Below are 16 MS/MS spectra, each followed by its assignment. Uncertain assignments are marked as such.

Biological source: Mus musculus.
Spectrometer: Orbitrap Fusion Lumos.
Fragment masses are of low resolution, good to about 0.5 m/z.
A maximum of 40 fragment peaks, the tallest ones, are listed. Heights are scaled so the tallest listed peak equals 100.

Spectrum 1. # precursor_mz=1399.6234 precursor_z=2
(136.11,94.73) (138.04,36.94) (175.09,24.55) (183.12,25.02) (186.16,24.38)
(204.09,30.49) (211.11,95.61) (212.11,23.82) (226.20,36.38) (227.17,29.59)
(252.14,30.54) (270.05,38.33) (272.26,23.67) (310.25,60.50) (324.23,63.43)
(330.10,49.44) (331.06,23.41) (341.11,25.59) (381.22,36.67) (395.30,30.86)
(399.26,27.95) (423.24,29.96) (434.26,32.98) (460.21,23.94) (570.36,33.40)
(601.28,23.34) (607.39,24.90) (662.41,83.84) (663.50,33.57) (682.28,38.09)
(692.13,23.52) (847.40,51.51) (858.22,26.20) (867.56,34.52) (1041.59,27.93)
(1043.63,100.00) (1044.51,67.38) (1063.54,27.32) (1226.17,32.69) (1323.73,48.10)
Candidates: not identified

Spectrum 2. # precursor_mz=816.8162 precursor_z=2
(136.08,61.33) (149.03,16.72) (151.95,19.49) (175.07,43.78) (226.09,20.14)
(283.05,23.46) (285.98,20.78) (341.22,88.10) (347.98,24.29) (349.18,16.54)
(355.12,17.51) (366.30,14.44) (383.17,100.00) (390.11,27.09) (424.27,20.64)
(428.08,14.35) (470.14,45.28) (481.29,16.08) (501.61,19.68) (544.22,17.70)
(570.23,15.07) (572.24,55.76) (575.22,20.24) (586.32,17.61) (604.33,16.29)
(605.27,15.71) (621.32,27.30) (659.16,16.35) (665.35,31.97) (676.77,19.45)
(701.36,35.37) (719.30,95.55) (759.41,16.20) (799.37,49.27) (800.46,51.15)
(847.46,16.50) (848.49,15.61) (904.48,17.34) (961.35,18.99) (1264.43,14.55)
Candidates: no peptide assigned

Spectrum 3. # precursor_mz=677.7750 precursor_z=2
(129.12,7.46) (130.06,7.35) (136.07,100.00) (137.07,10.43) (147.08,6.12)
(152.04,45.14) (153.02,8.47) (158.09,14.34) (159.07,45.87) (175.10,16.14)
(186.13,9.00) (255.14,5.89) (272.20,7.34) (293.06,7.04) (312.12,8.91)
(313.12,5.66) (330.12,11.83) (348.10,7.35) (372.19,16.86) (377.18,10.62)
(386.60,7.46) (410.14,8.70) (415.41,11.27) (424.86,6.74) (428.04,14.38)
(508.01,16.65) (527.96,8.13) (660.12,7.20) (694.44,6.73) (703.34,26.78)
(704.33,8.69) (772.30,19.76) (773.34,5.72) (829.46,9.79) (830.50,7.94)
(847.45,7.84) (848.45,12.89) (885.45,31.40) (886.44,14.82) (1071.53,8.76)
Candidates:
#1 NAWLS[Phospho]PNDSDR (high)
PTMs: phosphorylation on S5
Chemical formula: C53H80N17O23P
Species: Mus musculus
Peaks accounted for: 158.09 = a2 or y1-NH3; 159.07 = W immonium; 175.10 = y1; 186.13 = b2; 272.20 = y2-H2O; 372.19 = b3; 377.18 = y3; 386.60 = y7-H3PO4++; 703.34 = y6; 704.33 = y6 isotope; 772.30 = y7-H3PO4; 773.34 = y7-H3PO4 isotope; 885.45 = y8-H3PO4; 886.44 = y8-H3PO4 isotope; 1071.53 = y9-H3PO4

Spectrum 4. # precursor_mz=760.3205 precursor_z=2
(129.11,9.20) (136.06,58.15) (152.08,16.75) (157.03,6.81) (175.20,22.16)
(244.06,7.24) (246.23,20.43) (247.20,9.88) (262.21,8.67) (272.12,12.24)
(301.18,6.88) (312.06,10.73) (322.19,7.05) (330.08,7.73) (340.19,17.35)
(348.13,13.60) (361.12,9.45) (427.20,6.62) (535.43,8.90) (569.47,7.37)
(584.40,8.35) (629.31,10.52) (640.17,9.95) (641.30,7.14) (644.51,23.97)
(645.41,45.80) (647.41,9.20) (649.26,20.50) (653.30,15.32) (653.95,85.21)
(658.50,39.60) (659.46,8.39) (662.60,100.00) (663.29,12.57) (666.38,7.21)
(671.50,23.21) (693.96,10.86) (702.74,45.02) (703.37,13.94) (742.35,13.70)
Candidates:
#1 QGS[Phospho]GRES[Phospho]PSLVSR (high)
PTMs: phosphorylation on S3 and phosphorylation on S7
Chemical formula: C54H96N20O27P2
Species: Mus musculus
Peaks accounted for: 157.03 = y1-H2O; 175.20 = y1; 244.06 = y2-H2O; 262.21 = y2; 312.06 = b4-H3PO4; 330.08 = y6++; 361.12 = y3; 535.43 = y10-H3PO4++; 584.40 = y10++; 647.41 = y12-H3PO4++; 658.50 = y6; 659.46 = y6 isotope

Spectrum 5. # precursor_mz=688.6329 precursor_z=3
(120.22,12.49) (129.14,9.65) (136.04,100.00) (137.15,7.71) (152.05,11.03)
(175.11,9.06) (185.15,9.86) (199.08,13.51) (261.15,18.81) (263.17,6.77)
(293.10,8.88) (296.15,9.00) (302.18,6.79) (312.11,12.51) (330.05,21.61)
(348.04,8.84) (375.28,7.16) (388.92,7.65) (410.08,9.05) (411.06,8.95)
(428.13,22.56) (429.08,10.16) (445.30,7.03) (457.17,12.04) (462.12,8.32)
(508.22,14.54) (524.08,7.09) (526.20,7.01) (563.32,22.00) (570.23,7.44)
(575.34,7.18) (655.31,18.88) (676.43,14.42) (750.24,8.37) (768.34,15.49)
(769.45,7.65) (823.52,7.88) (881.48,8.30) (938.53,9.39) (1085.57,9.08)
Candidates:
#1 S[Phospho]EPDDELLFDFLNSSQK (high)
PTMs: phosphorylation on S1
Chemical formula: C87H131N20O36P
Species: Mus musculus
Peaks accounted for: 120.22 = F immonium; 129.14 = y1-H2O; 199.08 = b2-H3PO4; 296.15 = b3-H3PO4; 526.20 = b5-H3PO4; 563.32 = y5; 655.31 = b6-H3PO4; 676.43 = y6; 768.34 = b7-H3PO4; 823.52 = y7; 881.48 = b8-H3PO4; 938.53 = y8; 1085.57 = y9

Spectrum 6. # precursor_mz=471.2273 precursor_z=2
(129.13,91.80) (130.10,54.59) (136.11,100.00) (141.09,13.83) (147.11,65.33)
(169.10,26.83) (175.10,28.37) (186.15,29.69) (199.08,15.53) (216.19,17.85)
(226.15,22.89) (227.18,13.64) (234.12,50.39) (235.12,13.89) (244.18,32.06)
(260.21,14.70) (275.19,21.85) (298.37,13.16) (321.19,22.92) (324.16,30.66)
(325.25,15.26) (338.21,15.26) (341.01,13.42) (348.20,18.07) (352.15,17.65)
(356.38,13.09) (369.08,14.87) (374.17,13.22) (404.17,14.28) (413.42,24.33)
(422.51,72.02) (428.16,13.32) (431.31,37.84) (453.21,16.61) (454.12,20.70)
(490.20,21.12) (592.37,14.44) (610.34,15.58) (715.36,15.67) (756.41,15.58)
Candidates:
#1 RS[Phospho]PSLSSK (medium)
#2 RSPS[Phospho]LSSK (very low)
#3 RSPSLS[Phospho]SK (very low)
Species: Mus musculus
Peaks accounted for for the leading candidate: 129.13 = a1; 147.11 = y1; 216.19 = y2-H2O; 226.15 = b2-H3PO4; 234.12 = y2; 321.19 = y3; 324.16 = b2; 404.17 = b3-NH3; 422.51 = precursor-H3PO4++; 490.20 = b4-H2O; 610.34 = b6-H3PO4

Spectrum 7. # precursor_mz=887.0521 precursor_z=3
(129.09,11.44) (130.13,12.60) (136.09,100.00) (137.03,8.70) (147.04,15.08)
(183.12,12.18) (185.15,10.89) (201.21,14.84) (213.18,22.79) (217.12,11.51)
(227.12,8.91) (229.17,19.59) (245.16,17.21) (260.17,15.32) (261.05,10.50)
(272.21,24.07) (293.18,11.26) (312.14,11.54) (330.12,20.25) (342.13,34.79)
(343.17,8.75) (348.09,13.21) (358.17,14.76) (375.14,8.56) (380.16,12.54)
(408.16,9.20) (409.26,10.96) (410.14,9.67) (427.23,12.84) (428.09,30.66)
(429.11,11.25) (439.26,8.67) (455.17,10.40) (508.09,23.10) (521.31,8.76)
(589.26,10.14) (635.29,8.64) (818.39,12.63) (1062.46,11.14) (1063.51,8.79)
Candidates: no confident match

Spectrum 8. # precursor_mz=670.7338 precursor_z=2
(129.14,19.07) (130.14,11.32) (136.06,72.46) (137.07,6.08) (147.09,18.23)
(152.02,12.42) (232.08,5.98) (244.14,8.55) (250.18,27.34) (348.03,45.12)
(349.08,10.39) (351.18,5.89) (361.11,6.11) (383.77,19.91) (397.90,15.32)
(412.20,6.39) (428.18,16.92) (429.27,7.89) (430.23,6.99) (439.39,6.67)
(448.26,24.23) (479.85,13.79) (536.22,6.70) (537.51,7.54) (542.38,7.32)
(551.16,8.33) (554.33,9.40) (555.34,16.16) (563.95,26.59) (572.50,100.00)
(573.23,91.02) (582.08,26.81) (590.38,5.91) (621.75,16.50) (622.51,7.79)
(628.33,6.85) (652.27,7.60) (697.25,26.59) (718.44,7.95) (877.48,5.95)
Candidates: no confident match

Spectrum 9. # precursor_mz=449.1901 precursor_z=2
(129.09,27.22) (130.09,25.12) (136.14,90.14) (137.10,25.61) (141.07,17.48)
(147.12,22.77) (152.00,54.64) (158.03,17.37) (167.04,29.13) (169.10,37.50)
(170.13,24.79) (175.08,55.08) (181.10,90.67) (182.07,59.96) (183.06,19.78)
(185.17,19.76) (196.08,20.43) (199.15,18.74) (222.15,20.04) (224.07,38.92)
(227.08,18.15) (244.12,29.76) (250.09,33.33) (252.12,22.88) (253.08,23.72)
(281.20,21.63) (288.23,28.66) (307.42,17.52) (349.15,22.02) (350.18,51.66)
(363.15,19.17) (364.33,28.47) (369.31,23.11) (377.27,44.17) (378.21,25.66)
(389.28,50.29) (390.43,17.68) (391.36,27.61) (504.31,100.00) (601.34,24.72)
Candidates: no reliable match

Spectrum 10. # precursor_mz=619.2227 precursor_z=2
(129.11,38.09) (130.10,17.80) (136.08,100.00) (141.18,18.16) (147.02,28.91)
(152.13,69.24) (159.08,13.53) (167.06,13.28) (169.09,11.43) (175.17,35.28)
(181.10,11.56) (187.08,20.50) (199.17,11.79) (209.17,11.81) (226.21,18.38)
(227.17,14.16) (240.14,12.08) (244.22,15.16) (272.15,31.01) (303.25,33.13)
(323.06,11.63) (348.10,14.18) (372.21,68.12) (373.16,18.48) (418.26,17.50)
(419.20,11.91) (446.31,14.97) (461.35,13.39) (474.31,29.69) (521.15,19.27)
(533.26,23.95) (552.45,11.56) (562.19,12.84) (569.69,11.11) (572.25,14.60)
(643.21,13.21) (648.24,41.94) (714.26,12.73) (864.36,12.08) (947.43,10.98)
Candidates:
#1 SSTS[Phospho]FDDDAGR (low)
#2 SS[Phospho]TSFDDDAGR (very low)
#3 S[Phospho]STSFDDDAGR (very low)
#4 SST[Phospho]SFDDDAGR (very low)
Species: Mus musculus
Peaks accounted for for the leading candidate: 175.17 = y1; 303.25 = y3; 418.26 = y4; 533.26 = y5; 562.19 = a5; 572.25 = b5-H2O; 648.24 = y6; 864.36 = y8-H3PO4

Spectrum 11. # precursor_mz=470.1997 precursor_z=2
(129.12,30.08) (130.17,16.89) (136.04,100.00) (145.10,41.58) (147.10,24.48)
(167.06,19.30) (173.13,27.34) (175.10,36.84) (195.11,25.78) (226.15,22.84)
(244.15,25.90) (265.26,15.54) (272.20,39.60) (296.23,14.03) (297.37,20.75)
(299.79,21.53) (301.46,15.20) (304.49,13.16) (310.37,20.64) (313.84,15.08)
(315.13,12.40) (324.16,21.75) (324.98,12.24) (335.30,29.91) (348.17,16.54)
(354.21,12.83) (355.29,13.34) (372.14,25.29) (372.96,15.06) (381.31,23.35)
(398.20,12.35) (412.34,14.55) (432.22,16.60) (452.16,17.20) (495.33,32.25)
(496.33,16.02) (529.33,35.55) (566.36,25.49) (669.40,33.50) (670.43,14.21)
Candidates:
#1 TAAS[Phospho]PGAER (high)
PTMs: phosphorylation on S4
Chemical formula: C34H59N12O17P
Species: Mus musculus
Peaks accounted for: 145.10 = a2; 173.13 = b2; 175.10 = y1; 226.15 = b3-H2O; 244.15 = b3; 265.26 = y5++; 432.22 = y4; 529.33 = y5; 669.40 = y7-H3PO4; 670.43 = y7-H3PO4 isotope

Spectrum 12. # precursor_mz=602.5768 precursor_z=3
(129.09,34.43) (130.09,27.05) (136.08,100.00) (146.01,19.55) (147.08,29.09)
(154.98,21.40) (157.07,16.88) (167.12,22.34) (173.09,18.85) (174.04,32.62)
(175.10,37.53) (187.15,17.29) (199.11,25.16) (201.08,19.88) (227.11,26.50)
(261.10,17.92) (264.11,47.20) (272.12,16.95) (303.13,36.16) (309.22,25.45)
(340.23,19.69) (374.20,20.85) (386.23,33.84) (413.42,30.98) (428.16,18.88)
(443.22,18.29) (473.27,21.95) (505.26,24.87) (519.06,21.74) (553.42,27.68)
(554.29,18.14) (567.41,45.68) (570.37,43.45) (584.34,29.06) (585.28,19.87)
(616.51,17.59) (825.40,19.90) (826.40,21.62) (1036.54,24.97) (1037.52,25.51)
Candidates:
#1 [Acetyl]-MEAGSGPPGGPGSES[Phospho]PNR (low)
#2 [Acetyl]-MEAGSGPPGGPGS[Phospho]ESPNR (very low)
Species: Mus musculus
Peaks accounted for for the leading candidate: 157.07 = y1-H2O; 174.04 = b1; 175.10 = y1; 272.12 = y2-NH3; 303.13 = b2; 374.20 = b3; 386.23 = y3; 413.42 = y8-H3PO4++ or b9++; 553.42 = y4; 570.37 = precursor-H3PO4+++; 584.34 = y5-H3PO4; 616.51 = y12++; 825.40 = y8-H3PO4; 826.40 = y7 or b9; 1036.54 = y11-H3PO4; 1037.52 = b12 or y10

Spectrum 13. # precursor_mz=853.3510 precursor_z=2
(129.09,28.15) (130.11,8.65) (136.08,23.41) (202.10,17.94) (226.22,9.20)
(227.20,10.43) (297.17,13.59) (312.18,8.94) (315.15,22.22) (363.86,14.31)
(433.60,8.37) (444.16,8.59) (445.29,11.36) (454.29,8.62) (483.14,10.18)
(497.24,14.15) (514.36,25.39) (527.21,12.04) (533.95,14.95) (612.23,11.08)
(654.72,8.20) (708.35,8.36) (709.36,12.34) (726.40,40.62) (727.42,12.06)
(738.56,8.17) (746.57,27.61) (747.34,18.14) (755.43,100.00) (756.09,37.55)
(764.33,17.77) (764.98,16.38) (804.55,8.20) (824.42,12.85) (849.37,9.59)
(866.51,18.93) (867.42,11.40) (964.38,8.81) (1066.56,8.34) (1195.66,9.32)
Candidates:
#1 NSLETVGT[Phospho]PDS[Phospho]GRGR (fairly high)
PTMs: phosphorylation on T8 and phosphorylation on S11
Chemical formula: C61H106N22O31P2
Species: Mus musculus
Peaks accounted for: 202.10 = b2; 297.17 = b3-H2O; 315.15 = b3; 363.86 = y7-H3PO4++; 444.16 = b4; 445.29 = y4; 454.29 = y8-H3PO4++; 514.36 = y5-H3PO4; 527.21 = b5-H2O; 612.23 = y5; 709.36 = y6-H2O; 726.40 = y7-H3PO4; 804.55 = precursor-H3PO4++; 824.42 = y7; 964.38 = y9-H3PO4

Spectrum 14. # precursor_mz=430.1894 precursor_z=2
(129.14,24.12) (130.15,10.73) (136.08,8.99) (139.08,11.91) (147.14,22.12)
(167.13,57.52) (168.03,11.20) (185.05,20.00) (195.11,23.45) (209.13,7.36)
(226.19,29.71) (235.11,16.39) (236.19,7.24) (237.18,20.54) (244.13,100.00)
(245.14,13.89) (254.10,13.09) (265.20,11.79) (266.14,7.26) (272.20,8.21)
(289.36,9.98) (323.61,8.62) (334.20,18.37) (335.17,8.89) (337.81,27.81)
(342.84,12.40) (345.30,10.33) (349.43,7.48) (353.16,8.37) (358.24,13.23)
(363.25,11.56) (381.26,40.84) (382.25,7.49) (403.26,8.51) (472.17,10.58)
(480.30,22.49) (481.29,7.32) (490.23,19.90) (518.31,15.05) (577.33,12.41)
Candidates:
#1 DS[Phospho]PVHPK (high)
PTMs: phosphorylation on S2
Chemical formula: C34H55N10O14P
Species: Mus musculus
Peaks accounted for: 129.14 = y1-H2O; 147.14 = y1; 185.05 = b2-H3PO4; 226.19 = y2-H2O; 244.13 = y2; 289.36 = y5++; 363.25 = y3-H2O; 480.30 = y4; 481.29 = y4 isotope; 518.31 = b5-H3PO4; 577.33 = y5

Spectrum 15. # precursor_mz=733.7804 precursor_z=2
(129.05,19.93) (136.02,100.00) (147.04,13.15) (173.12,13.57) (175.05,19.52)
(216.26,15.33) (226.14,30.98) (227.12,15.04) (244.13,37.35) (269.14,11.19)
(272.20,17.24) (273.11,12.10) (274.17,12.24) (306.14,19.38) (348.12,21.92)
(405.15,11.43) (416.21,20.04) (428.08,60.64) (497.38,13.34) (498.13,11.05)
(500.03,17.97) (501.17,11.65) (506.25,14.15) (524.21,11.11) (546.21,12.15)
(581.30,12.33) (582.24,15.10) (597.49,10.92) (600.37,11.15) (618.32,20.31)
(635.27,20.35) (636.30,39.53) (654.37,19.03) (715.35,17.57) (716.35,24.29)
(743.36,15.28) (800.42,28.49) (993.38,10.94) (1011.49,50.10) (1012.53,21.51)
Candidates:
#1 NENPNGPTEGS[Phospho]DR (fairly high)
#2 NENPNGPT[Phospho]EGSDR (very low)
PTMs: phosphorylation on S11
Chemical formula: C53H84N19O28P
Species: Mus musculus
Peaks accounted for for the leading candidate: 175.05 = y1; 216.26 = a2; 226.14 = b2-H2O; 244.13 = b2; 272.20 = y2-H2O; 416.21 = y4-H3PO4; 743.36 = y7-H3PO4; 800.42 = y8-H3PO4; 993.38 = b10-NH3; 1011.49 = y10-H3PO4

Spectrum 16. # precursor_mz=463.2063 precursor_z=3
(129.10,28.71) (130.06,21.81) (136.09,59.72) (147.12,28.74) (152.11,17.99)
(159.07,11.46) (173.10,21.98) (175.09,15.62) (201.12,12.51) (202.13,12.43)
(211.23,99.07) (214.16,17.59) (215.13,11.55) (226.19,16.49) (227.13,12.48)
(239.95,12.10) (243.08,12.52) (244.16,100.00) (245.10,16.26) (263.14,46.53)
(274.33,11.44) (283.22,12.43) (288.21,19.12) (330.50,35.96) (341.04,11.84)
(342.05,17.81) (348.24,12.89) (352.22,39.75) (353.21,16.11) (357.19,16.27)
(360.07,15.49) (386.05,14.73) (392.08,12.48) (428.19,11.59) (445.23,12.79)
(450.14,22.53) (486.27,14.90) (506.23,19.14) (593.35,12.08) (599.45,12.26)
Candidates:
#1 RGS[Phospho]S[Phospho]PGSLEIPK (low)
#2 RGSS[Phospho]PGS[Phospho]LEIPK (low)
#3 RGS[Phospho]SPGS[Phospho]LEIPK (very low)
Species: Mus musculus
Peaks accounted for for the leading candidate: 129.10 = a1 or y1-H2O; 147.12 = y1; 214.16 = b2; 226.19 = y2-H2O; 244.16 = y2; 283.22 = b3-H3PO4; 357.19 = y3; 450.14 = b4-H3PO4; 486.27 = y4; 599.45 = y5